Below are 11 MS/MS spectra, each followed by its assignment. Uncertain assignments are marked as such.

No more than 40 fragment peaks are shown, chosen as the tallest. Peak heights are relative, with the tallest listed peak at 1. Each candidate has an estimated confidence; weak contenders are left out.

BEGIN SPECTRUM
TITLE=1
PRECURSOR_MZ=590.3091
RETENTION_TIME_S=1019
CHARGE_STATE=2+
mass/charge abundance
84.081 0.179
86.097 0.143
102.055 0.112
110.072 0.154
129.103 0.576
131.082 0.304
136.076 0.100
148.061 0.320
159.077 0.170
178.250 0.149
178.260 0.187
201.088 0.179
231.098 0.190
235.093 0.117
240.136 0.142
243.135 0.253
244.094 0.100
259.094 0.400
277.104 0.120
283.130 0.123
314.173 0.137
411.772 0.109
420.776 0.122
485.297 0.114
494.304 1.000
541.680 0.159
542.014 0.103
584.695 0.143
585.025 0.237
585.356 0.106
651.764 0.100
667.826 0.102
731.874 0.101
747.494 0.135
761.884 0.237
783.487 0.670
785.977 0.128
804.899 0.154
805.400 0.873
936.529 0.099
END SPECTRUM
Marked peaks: nothing assigned
Proposed peptide: no confident match
Neutral mass: 1178.604 Da

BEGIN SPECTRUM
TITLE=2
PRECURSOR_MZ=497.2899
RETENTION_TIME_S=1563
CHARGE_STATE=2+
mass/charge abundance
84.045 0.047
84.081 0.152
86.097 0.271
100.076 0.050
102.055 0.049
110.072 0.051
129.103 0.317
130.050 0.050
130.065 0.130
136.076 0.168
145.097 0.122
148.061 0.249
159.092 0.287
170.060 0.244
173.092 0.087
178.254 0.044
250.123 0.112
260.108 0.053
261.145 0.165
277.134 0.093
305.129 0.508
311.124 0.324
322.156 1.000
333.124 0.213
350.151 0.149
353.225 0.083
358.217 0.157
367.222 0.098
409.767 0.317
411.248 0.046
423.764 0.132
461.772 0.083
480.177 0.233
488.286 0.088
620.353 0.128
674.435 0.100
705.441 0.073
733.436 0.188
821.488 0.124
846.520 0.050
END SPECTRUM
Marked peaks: 148.061 y1, 261.145 y2, 821.488 y6, 411.248 y6^2+, 461.772 y7^2+, 173.092 b2, 620.353 b5, 733.436 b6, 367.222 b6^2+, 846.520 b7, 423.764 b7^2+, 130.050 y1-H2O, 358.217 b6-H2O^2+, 145.097 a2, 705.441 a6, 488.286 precursor-H2O^2+, 84.045 Imm-E-H2O, 84.081 Imm-K-NH3, 86.097 Imm-L/I, 102.055 Imm-E, 136.076 Imm-Y
Proposed peptide: ATYRKLLE
ID confidence: 0.99
Formula: C45H76N12O13; Monoisotopic mass: 992.5655 Da; Explained intensity: 37%; Bonds covered: 5 of 7; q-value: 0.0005; Neutral mass: 992.565 Da; Residues whose order the peaks leave open: Y3-K5

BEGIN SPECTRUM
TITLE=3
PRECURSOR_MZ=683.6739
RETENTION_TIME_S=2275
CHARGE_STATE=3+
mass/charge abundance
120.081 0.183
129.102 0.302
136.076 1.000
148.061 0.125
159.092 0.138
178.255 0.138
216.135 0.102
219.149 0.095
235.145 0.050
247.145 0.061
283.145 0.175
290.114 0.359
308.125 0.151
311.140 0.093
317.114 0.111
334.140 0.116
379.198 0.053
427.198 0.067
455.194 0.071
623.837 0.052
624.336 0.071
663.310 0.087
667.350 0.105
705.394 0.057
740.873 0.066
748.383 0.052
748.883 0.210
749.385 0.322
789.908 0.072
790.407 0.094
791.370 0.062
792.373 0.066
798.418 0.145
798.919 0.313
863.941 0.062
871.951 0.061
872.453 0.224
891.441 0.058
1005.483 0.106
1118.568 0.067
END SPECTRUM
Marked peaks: 148.061 y1, 334.140 y2, 663.310 y5, 791.370 y6, 748.383 y12^2+, 308.125 b3, 455.194 b4, 290.114 b3-H2O, 749.385 b13-NH3^2+, 427.198 a4, 216.135 internal SK, 219.149 internal FV-CO, 247.145 internal FV, 283.145 internal YF-CO, 311.140 internal YF, 379.198 internal YSK, 120.081 Imm-F, 136.076 Imm-Y, 159.092 Imm-W
Proposed peptide: GSYFVYSKLNVQKSNWE
ID confidence: 0.90
Formula: C95H137N23O28; Monoisotopic mass: 2048.0003 Da; Explained intensity: 58%; Bonds covered: 7 of 16; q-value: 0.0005; Neutral mass: 2048.000 Da; Residues whose order the peaks leave open: G1-Y3, Y6-V11, K13-N15

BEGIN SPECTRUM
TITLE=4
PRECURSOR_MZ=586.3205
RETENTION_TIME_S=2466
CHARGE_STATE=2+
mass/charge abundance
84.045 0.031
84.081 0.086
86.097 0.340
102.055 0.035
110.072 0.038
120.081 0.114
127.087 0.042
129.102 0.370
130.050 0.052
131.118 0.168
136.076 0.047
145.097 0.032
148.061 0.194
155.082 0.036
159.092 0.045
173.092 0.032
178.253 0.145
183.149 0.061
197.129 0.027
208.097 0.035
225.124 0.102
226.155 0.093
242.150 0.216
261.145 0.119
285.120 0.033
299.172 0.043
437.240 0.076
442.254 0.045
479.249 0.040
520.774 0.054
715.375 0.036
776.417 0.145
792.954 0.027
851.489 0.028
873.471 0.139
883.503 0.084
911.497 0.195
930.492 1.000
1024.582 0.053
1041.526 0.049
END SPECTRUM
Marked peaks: nothing assigned
Proposed peptide: unassigned
Neutral mass: 1170.626 Da

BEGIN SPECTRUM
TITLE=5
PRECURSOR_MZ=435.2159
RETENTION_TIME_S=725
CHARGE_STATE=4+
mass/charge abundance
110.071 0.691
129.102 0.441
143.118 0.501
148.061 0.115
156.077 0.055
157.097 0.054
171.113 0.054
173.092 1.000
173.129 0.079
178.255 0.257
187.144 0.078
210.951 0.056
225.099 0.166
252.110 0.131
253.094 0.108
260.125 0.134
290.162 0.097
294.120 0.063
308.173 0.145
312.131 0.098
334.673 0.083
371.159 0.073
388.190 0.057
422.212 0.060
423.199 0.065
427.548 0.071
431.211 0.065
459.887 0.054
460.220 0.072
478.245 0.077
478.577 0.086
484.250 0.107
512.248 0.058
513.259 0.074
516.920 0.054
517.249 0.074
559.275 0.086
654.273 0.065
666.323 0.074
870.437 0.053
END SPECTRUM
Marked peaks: 173.092 y2, 260.125 y3, 171.113 b2, 308.173 b3, 422.212 b4, 559.275 b5, 666.323 y7-H2O, 290.162 b3-H2O, 143.118 a2, 225.099 internal SH, 252.110 internal HN, 294.120 internal SHS-H2O, 312.131 internal SHS, 110.071 Imm-H
Proposed peptide: GLHNHHTEKSLSHSPG
ID confidence: 0.90
Formula: C73H112N26O24; Monoisotopic mass: 1736.8343 Da; Explained intensity: 58%; Bonds covered: 6 of 15; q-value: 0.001; Neutral mass: 1736.834 Da; Residues whose order the peaks leave open: G1-L2, H6-H13, P15-G16

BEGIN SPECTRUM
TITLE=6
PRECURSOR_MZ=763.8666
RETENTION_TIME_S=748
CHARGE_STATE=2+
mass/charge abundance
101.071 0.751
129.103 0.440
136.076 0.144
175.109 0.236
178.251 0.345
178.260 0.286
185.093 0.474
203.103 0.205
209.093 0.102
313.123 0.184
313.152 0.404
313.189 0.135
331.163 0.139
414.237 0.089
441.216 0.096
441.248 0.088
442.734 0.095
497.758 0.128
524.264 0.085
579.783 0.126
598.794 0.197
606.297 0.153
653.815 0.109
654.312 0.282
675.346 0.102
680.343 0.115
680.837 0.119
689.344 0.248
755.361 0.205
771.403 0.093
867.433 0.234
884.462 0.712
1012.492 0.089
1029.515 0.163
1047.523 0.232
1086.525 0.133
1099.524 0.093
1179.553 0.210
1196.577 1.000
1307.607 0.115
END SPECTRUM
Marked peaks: 313.123 y2, 441.216 y3, 1012.492 y8, 1099.524 y9, 1196.577 y10, 598.794 y10^2+, 203.103 b2, 331.163 b3, 771.403 b7, 1086.525 b10, 689.344 b12^2+, 1179.553 y10-NH3, 1307.607 y11-NH3, 653.815 y11-H2O^2+, 654.312 y11-NH3^2+, 185.093 b2-H2O, 313.152 b3-H2O, 680.343 b12-H2O^2+, 680.837 b12-NH3^2+, 175.109 a2, 755.361 precursor-NH3^2+, 313.189 internal PSK, 441.248 internal QPSK, 101.071 Imm-Q, 136.076 Imm-Y
Proposed peptide: TTQPSKQSNNKYM
ID confidence: 0.99
Formula: C63H103N19O23S; Monoisotopic mass: 1525.7195 Da; Explained intensity: 64%; Bonds covered: 8 of 12; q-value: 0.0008; Neutral mass: 1525.719 Da; Residues whose order the peaks leave open: K6-Q7, S8-N10

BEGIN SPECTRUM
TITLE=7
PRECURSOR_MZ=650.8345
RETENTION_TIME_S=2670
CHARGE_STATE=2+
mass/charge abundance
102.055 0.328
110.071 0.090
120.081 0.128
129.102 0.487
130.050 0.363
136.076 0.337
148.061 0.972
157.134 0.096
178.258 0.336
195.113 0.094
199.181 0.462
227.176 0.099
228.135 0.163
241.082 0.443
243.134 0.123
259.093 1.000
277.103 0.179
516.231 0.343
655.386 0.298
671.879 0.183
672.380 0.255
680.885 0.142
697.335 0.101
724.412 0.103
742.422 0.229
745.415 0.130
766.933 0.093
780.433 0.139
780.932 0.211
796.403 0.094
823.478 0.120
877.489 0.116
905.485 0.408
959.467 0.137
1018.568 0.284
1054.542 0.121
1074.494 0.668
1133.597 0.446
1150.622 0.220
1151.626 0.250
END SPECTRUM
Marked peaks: 148.061 y1, 697.335 y5, 796.403 y6, 959.467 y7, 1074.494 y8, 227.176 b2, 1054.542 b8, 130.050 y1-H2O, 742.422 b6-H2O, 905.485 b7-H2O, 199.181 a2, 102.055 Imm-E, 136.076 Imm-Y
Proposed peptide: LIDYVRYMVE
ID confidence: 0.99
Formula: C60H93N13O17S; Monoisotopic mass: 1299.6533 Da; Explained intensity: 40%; Bonds covered: 6 of 9; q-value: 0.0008; Source protein: Nucleolar protein 16 (NOP16, Q9Y3C1); Neutral mass: 1299.654 Da; Residues whose order the peaks leave open: R6-M8

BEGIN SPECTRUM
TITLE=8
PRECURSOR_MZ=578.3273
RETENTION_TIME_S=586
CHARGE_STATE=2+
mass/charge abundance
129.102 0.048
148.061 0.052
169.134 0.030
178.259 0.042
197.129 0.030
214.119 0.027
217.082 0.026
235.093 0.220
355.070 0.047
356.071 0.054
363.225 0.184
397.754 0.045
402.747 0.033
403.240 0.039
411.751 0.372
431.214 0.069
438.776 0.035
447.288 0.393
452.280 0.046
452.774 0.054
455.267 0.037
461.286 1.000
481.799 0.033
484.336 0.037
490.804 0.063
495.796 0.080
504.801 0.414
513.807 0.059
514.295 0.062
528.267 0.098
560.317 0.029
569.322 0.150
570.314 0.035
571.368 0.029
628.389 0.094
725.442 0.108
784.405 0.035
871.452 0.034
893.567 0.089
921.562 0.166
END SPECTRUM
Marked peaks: 148.061 y1, 235.093 y2, 431.214 y4, 528.267 y5, 871.452 y9, 484.336 b4, 571.368 b5, 628.389 b6, 725.442 b7, 363.225 b7^2+, 411.751 b8^2+, 921.562 b9, 461.286 b9^2+, 504.801 b10^2+, 217.082 y2-H2O, 402.747 b8-H2O^2+, 403.240 b8-NH3^2+, 452.280 b9-H2O^2+, 452.774 b9-NH3^2+, 495.796 b10-H2O^2+, 893.567 a9, 569.322 precursor-H2O^2+, 169.134 internal PV-CO, 197.129 internal PV
Proposed peptide: KRKASGPPVSE
ID confidence: 0.99
Formula: C49H86N16O16; Monoisotopic mass: 1154.6408 Da; Explained intensity: 77%; Bonds covered: 8 of 10; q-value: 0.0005; Neutral mass: 1154.640 Da; Residues whose order the peaks leave open: K1-R2, K3-A4

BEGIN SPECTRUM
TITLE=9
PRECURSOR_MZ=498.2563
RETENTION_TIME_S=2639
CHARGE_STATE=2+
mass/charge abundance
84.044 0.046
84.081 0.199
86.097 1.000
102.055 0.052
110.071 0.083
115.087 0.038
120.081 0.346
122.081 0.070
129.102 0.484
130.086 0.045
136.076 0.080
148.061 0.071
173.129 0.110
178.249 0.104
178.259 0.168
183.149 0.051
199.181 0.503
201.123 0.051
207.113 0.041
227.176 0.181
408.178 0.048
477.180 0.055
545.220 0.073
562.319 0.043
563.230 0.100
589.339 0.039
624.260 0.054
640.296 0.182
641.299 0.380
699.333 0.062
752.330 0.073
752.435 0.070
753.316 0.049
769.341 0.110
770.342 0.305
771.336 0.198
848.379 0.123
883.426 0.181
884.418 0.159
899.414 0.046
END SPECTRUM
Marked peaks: nothing assigned
Proposed peptide: none found
Neutral mass: 994.498 Da

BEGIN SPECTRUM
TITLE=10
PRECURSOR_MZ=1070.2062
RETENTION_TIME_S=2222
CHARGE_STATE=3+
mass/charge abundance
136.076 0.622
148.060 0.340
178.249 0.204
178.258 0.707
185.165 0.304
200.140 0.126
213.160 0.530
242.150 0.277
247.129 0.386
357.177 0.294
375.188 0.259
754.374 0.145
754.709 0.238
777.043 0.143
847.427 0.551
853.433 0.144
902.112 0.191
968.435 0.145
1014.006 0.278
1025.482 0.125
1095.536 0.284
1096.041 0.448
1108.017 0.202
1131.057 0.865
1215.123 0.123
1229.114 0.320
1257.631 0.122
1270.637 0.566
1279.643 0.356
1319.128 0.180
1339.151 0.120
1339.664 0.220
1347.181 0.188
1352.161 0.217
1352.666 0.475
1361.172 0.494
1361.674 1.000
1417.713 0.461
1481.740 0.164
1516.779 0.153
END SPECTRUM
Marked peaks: 148.060 y1, 247.129 y2, 375.188 y3, 213.160 b2, 1516.779 b13, 1014.006 b18^2+, 1095.536 b19^2+, 1131.057 b20^2+, 1229.114 b22^2+, 1279.643 b23^2+, 1361.172 b24^2+, 1417.713 b25^2+, 1481.740 b26^2+, 357.177 y3-H2O, 1270.637 b23-H2O^2+, 1352.161 b24-H2O^2+, 1352.666 b24-NH3^2+, 185.165 a2, 242.150 internal QI, 136.076 Imm-Y, 1096.041 b19^2+ M+1, 1361.674 b24^2+ M+1
Proposed peptide: VILPNNDRHQITDTTNGHYAPVTYIQVE
ID confidence: 0.90
Formula: C141H218N40O46; Monoisotopic mass: 3207.5949 Da; Explained intensity: 70%; Bonds covered: 11 of 27; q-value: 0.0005; Source protein: Glutamyl endopeptidase (sspA, P0C1U8); Neutral mass: 3207.597 Da; Residues whose order the peaks leave open: V1-I2, L3-D13, T14-H18, P21-V22

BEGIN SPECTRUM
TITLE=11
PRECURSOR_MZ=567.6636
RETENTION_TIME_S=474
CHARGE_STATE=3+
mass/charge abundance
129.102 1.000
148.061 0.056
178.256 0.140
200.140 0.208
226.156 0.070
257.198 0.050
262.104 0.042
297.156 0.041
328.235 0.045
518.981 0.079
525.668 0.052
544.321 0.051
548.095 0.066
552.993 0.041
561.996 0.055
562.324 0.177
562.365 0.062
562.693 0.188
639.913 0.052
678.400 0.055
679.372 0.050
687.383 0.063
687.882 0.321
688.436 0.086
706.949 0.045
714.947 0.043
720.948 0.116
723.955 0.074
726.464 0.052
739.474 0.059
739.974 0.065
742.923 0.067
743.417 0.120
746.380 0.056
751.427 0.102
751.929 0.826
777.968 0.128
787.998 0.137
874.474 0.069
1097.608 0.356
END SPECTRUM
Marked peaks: 148.061 y1, 262.104 y2, 746.380 y7, 874.474 y8, 687.383 y13^2+, 751.427 y14^2+, 200.140 b2, 328.235 b3
Proposed peptide: AKKGGEKKKGRSAINE
ID confidence: 0.90
Formula: C71H129N25O23; Monoisotopic mass: 1699.9693 Da; Explained intensity: 12%; Bonds covered: 6 of 15; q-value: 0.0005; Source protein: Large ribosomal subunit protein eL31 (RPL31, P62899); Neutral mass: 1699.969 Da; Residues whose order the peaks leave open: A1-K2, G4-K8, G10-I14

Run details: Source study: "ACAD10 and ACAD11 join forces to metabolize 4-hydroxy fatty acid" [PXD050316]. Sample from Homo sapiens. The study examines how ACAD10 and ACAD11 metabolize 4-hydroxy fatty acids and how ACAD10 is internally cleaved during maturation. This dataset contains proteomic analysis of HA-tagged ACAD10 pulled down from HepG2 cells, used to map the internal cleavage site of ACAD10 by searching with trypsin or GluC (semi-specific) digestion settings. The sample: material: cell lysate affinity pull-down; extract: anti-HA pull-down. The protease used was Glu-C. Fragmentation was carried out by HCD, with Orbitrap Fusion Lumos as the instrument.